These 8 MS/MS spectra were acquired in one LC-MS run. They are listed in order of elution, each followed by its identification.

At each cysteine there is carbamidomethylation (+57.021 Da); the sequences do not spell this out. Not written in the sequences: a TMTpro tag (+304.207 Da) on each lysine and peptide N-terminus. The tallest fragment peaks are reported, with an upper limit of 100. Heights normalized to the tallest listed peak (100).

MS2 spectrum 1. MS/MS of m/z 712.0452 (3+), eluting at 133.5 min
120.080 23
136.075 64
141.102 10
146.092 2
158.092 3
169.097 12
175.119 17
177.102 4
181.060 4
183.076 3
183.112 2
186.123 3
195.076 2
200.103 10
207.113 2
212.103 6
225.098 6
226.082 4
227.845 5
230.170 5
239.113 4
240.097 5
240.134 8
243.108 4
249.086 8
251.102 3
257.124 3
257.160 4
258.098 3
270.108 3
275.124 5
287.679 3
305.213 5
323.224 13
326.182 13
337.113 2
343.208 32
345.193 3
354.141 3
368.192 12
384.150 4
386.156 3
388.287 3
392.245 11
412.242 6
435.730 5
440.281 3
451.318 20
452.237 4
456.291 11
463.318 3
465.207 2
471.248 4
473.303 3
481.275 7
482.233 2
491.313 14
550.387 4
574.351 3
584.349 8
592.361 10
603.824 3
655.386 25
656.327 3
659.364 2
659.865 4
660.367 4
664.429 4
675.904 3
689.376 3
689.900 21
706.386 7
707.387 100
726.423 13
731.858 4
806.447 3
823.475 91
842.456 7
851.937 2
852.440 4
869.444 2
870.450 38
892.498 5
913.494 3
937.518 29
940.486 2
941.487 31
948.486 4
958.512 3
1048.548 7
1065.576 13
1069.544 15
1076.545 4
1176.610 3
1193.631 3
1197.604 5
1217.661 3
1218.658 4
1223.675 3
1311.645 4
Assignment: SVTDYAQQNPAAQIPAR
Match probability: 99%
PTMs: only the fixed ones
Elemental formula: C86[13C]7H149N25[15N]2O30
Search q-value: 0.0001
Taxon: Homo sapiens
Neutral mass: 2133.114 Da
What each peak is:
136.075  imm Y
141.102  internal PA-CO
158.092  y1-NH3
169.097  internal PA
175.119  y1
200.103  internal AQ
212.103  internal NP
240.134  internal PAA
243.108  internal QN
257.124  internal QQ
305.213  tag ion
326.182  y3-NH3
343.208  y3
368.192  internal PAAQ
392.245  b1
412.242  y8^2
456.291  y4
463.318  a2
473.303  b2-H2O
481.275  internal PAAQI
491.313  b2
574.351  b3-H2O
584.349  y5
592.361  b3
655.386  y6
689.376  b4-H2O
707.387  b4
726.423  y7
806.447  y8-NH3
823.475  y8
842.456  a5
852.440  b5-H2O
870.450  b5
913.494  a6
937.518  y9
941.487  b6
1048.548  y10-NH3
1065.576  y10
1069.544  b7
1176.610  y11-NH3
1193.631  y11
1197.604  b8
1311.645  b9

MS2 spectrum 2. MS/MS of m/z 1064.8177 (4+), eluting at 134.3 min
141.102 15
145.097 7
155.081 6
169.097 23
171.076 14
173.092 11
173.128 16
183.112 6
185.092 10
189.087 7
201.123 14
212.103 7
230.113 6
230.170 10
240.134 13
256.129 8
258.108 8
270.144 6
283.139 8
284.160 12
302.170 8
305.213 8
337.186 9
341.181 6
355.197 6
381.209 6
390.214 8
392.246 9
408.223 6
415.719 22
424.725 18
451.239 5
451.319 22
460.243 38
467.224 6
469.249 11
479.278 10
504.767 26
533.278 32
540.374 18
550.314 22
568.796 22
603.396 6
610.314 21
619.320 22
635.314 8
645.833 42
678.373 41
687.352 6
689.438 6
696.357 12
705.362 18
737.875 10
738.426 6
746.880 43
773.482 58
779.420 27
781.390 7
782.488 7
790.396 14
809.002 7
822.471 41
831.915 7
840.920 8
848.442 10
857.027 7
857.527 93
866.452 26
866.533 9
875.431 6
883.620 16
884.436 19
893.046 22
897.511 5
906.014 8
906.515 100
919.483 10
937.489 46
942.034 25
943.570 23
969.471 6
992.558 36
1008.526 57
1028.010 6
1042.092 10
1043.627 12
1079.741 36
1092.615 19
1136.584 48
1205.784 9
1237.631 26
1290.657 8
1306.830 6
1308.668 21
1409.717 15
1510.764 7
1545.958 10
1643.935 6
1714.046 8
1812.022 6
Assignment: SSAQTSAAGATATTSTSSTVTVTAPAPAATGS[Phospho]PVKK
Match probability: 99%
PTMs: phosphorylation on S32
Elemental formula: C159[13C]21H307N42[15N]6O66P
Taxon: Homo sapiens
Neutral mass: 4255.242 Da
What each peak is:
141.102  internal AP-CO
145.097  internal AT-CO
155.081  internal AT-H2O
169.097  internal AP
171.076  internal TS-H2O
173.092  internal AT
173.128  internal TV-CO
183.112  internal TV-H2O
189.087  internal TS
201.123  internal TV
212.103  internal QT-H2O
230.113  internal QT
240.134  internal APA
270.144  internal TAP
284.160  internal TVT-H2O
302.170  internal TVT
305.213  tag ion
337.186  internal APAP
341.181  internal TAPA
392.246  b1
408.223  internal PAPAA
451.319  y1
479.278  b2
540.374  y4^2
550.314  b3
603.396  y6-H3PO4^2
678.373  b4
689.438  y8-H3PO4^2
738.426  y8^2
773.482  y10-H3PO4^2
779.420  b5
809.002  y11-H3PO4^2
822.471  y10^2
848.442  b6-H2O
857.527  y12-H3PO4^2
866.452  b6
883.620  y2
893.046  y13-H3PO4^2
897.511  y12-H2O^2
906.515  y12^2
919.483  b7-H2O
937.489  b7
942.034  y13^2
943.570  y14-H3PO4^2
992.558  y14^2
1008.526  b8
1042.092  y15^2
1043.627  y16-H3PO4^2
1079.741  y4
1092.615  y16^2
1136.584  b10
1205.784  y6-H3PO4
1237.631  b11
1290.657  b12-H2O
1306.830  y7-H3PO4
1308.668  b12
1409.717  b13
1510.764  b14
1545.958  y10-H3PO4
1643.935  y10
1714.046  y12-H3PO4
1812.022  y12

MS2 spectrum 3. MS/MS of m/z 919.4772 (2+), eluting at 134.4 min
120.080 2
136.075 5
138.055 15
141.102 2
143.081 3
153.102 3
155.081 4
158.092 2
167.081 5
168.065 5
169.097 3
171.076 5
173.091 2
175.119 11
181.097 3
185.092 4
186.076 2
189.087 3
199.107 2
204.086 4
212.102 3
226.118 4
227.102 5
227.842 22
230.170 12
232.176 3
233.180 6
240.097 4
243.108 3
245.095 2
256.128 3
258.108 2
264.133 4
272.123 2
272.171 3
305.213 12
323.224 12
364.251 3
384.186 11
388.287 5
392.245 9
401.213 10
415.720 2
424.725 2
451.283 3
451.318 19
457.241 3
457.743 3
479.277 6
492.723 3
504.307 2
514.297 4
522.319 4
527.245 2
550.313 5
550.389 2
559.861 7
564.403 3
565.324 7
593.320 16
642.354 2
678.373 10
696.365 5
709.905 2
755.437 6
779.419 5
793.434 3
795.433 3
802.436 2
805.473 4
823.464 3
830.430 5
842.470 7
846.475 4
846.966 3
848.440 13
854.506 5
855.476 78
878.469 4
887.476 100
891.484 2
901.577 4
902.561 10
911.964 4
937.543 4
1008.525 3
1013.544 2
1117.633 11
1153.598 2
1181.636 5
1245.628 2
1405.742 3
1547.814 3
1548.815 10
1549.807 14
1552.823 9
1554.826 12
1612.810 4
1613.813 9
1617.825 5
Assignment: SSNPM[Oxidation]M[Oxidation]VLQLPER
Match probability: 90%
PTMs: oxidation on M5 and oxidation on M6
Elemental formula: C71[13C]7H133N19[15N]2O25S2
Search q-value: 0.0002
Taxon: Homo sapiens
Neutral mass: 1836.940 Da
What each peak is:
158.092  y1-NH3
175.119  y1
305.213  tag ion
364.251  a1
384.186  y3-NH3
392.245  b1
401.213  y3
451.283  a2
479.277  b2
514.297  y4
565.324  a3
593.320  b3
642.354  y5
755.437  y6
854.506  y7
887.476  precursor-CH4SO^2
937.543  y8-CH4SO
1181.636  y10-CH4SO
1245.628  y10

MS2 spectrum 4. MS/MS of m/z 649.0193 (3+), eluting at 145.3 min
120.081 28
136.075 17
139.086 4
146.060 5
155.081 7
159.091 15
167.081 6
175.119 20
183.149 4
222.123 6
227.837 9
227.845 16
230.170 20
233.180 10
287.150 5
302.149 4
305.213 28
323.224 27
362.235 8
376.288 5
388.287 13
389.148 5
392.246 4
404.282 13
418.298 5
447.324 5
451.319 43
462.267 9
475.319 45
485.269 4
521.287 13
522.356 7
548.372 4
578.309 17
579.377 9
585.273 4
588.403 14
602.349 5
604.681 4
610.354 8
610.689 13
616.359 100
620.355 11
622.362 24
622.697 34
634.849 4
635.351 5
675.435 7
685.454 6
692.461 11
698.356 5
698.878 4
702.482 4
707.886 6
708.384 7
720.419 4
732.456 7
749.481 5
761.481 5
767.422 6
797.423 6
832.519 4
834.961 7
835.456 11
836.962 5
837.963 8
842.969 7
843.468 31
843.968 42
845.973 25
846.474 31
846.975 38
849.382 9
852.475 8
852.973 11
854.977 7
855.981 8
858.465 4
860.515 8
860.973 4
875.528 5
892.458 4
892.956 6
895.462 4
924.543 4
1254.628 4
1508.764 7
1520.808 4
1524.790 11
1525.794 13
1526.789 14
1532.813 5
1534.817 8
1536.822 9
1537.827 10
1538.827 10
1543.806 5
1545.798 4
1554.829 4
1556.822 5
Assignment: SEVFRYS[Phospho]LQK
Match probability: 99%
PTMs: phosphorylation on S7
Elemental formula: C73[13C]14H140N17[15N]4O26P
Taxon: Homo sapiens
Neutral mass: 1944.036 Da
What each peak is:
120.081  imm F
136.075  imm Y
305.213  tag ion
392.246  b1
451.319  y1
462.267  b5^2
521.287  b2
578.309  b7-H3PO4^2
579.377  y2
602.349  b3-H2O
616.359  precursor-H3PO4^3
620.355  b3
634.849  b8-H3PO4^2
635.351  b8-H3PO4^2 M+1
675.435  y3-NH3
692.461  y3
698.878  b9-H3PO4^2
761.481  y4-H3PO4
767.422  b4
924.543  y5-H3PO4

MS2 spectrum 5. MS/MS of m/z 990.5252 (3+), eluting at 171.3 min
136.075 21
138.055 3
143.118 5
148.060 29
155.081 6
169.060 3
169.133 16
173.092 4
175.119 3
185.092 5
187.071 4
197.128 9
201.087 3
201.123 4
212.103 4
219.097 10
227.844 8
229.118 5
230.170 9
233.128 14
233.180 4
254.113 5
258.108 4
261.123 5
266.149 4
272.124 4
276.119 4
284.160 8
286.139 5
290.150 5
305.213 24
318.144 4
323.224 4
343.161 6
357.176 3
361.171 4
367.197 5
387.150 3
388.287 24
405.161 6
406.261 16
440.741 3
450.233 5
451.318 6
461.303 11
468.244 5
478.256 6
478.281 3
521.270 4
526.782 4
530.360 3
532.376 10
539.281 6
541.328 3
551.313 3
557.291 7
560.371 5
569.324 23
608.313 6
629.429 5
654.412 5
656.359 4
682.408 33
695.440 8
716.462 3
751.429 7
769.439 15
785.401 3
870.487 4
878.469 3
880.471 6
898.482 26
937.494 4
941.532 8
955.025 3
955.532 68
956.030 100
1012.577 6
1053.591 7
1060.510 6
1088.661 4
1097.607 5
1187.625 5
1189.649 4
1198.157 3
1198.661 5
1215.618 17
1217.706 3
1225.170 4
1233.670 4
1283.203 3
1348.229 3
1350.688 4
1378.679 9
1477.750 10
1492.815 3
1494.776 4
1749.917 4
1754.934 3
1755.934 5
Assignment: TYLSEGPYYVKPVSTTAVEGAE
Match probability: 99%
PTMs: only the fixed ones
Elemental formula: C123[13C]14H211N25[15N]4O43
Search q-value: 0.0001
Taxon: Homo sapiens
Neutral mass: 2968.554 Da
What each peak is:
136.075  imm Y
148.060  y1
155.081  internal GP
169.060  internal EG-H2O
169.133  internal PV-CO
173.092  internal TA
187.071  internal EG
197.128  internal PV
201.087  y2-H2O
201.123  internal LS
219.097  y2
229.118  internal VE
233.128  internal PY-CO
258.108  y3-H2O
261.123  internal PY
266.149  internal PVS-H2O
276.119  y3
284.160  internal PVS
286.139  internal VEG
305.213  tag ion
318.144  internal GPY
357.176  internal AVEG
361.171  internal STTA
387.150  y4-H2O
405.161  y4
406.261  b1
530.360  internal KP
532.376  internal VK
541.328  a2
551.313  b2-H2O
557.291  internal PVSTTA
569.324  b2
629.429  internal VKP
654.412  a3
682.408  b3
695.440  internal YVK
716.462  internal KPVS
751.429  b4-H2O
769.439  b4
870.487  a5
880.471  b5-H2O
898.482  b5
937.494  b6-H2O
955.532  b11^2
956.030  b11^2 M+1
1053.591  b13^2
1060.510  y11
1187.625  a8
1189.649  b16-NH3^2
1198.157  b16^2
1198.661  b16^2 M+1
1215.618  b8
1233.670  b17^2
1283.203  b18^2
1350.688  a9
1378.679  b9
1477.750  b10
1492.815  y12
1754.934  y14
1755.934  y14 M+1

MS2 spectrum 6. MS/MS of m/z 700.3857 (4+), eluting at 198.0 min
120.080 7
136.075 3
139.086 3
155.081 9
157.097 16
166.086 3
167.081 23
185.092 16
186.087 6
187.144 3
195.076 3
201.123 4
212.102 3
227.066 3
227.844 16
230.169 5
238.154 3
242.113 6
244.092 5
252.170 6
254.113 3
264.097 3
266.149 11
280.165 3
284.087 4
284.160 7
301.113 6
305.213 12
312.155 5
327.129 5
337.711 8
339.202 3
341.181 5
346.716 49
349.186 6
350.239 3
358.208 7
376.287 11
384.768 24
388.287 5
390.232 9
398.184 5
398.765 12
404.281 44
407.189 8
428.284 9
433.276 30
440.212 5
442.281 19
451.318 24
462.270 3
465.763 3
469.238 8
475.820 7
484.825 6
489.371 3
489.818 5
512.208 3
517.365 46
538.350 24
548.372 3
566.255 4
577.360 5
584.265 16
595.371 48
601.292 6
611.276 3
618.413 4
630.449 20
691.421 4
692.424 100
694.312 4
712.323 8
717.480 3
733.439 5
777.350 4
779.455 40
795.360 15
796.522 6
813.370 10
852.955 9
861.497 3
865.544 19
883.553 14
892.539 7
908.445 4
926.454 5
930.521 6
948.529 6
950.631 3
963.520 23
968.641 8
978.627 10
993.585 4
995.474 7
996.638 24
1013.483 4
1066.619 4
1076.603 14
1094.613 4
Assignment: VLLS[Phospho]PSIPSVGQDQTLSPGSK
Match probability: 99%
PTMs: phosphorylation on S4
Elemental formula: C108[13C]14H207N26[15N]4O41P
Taxon: Homo sapiens
Neutral mass: 2797.514 Da
What each peak is:
155.081  internal PG
157.097  internal VG
167.081  internal PS-H2O
185.092  internal PS
186.087  internal GQ
201.123  internal SI
242.113  internal SPG
244.092  internal QD
266.149  internal PSV-H2O
284.160  internal PSV
301.113  internal GQD
305.213  tag ion
337.711  y4-H2O^2
341.181  internal PSVG
346.716  y4^2
376.287  a1
390.232  y5^2
404.281  b1
451.318  y1
469.238  internal PSVGQ
489.371  a2
517.365  b2
538.350  y2
577.360  y3-H2O
584.265  internal PSVGQD
595.371  y3
630.449  b3
692.424  y4
779.455  y5
796.522  b5-H3PO4
852.955  y14^2
883.553  b6-H3PO4
892.539  y6
963.520  b6-H2O
993.585  y7
996.638  b7-H3PO4
1066.619  a7
1076.603  b7-H2O
1094.613  b7

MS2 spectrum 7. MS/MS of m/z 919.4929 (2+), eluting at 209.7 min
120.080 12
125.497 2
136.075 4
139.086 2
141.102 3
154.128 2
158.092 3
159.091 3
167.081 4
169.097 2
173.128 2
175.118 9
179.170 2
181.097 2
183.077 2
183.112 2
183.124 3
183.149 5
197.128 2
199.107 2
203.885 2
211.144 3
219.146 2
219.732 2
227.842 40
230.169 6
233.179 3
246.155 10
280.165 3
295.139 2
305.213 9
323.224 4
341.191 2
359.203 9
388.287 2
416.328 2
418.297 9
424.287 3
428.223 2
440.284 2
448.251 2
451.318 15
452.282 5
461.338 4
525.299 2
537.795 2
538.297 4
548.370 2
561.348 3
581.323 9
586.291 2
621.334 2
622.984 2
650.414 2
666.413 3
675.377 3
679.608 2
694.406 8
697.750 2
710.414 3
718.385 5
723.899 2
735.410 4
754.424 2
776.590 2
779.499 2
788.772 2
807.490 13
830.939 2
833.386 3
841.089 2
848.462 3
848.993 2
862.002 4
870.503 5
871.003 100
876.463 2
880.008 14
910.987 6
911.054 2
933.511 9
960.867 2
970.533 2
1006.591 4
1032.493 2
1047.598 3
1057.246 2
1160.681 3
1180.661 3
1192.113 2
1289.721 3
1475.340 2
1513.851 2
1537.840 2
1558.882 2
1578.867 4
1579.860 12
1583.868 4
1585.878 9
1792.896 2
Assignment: FELLPTPPLS[Phospho]PSR
Match probability: 98%
PTMs: phosphorylation on S10
Elemental formula: C76[13C]7H134N17[15N]2O25P
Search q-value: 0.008
Neutral mass: 1836.971 Da
What each peak is:
120.080  imm F
158.092  y1-NH3
175.118  y1
305.213  tag ion
341.191  y3-H2O
359.203  y3
424.287  a1
428.223  y4-H3PO4
452.282  b1
581.323  b2
666.413  a3
694.406  b3
735.410  y7-H3PO4
779.499  a4
807.490  b4
833.386  y7
870.503  precursor-H3PO4^2
933.511  y9-H3PO4

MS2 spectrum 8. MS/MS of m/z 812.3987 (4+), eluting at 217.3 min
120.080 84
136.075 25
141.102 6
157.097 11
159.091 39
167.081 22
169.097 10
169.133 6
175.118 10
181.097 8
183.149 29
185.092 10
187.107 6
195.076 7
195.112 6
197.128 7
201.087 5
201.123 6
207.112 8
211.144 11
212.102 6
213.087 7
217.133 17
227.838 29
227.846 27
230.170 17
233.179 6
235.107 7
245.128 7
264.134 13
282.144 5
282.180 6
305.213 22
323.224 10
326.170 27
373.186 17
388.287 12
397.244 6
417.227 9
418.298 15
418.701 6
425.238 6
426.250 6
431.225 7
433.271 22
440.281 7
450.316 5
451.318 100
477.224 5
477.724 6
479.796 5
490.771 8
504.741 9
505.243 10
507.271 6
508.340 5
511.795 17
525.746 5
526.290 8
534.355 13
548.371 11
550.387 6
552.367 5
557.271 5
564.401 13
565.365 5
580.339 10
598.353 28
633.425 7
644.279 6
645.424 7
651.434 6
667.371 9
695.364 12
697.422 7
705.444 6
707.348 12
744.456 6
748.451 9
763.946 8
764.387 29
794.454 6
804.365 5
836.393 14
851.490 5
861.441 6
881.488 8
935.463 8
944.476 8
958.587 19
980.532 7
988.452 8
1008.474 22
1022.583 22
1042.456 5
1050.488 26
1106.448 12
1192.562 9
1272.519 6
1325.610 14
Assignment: QFDS[Phospho]PM[Oxidation]PSPFQGGSFTLPLDVM[Oxidation]K
Match probability: 99%
PTMs: phosphorylation on S4, oxidation on M6 and oxidation on M22
Elemental formula: C131[13C]14H223N28[15N]4O45PS2
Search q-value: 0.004
Taxon: Homo sapiens
Neutral mass: 3245.566 Da
What each peak is:
120.080  imm F
264.134  internal PSP-H2O
282.144  internal PSP
305.213  tag ion
326.170  internal PLD
373.186  internal PFQ
425.238  internal PLDV
433.271  b1
451.318  y1
479.796  y6-CH4SO^2
511.795  y6^2
534.355  y2-CH4SO
557.271  internal PSPFQ
580.339  b2
598.353  y2
633.425  y3-CH4SO
667.371  a3
695.364  b3
697.422  y3
748.451  y4-CH4SO
764.387  b4-H3PO4
861.441  b5-H3PO4
958.587  y6-CH4SO
1008.474  b6-H3PO4
1022.583  y6
1042.456  b6-CH4SO
1106.448  b6
1192.562  b8-H3PO4
1272.519  b8-H2O
1325.610  y21-NH3^2
Apparently also in the isolation window: FSQLAEAYEVLSDEVK/3 at m/z 812.78, with y2 550.387, y4 794.454, b5 851.490, y5 881.488, b6 980.532

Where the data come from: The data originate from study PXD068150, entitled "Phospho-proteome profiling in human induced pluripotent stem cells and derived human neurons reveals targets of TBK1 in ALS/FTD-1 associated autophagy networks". The sample originates from Homo sapiens. Sample details: method: TMTpro 18-plex, Orbitrap HCD MS2. The proteins had been digested by trypsin. Peptides were fragmented with HCD.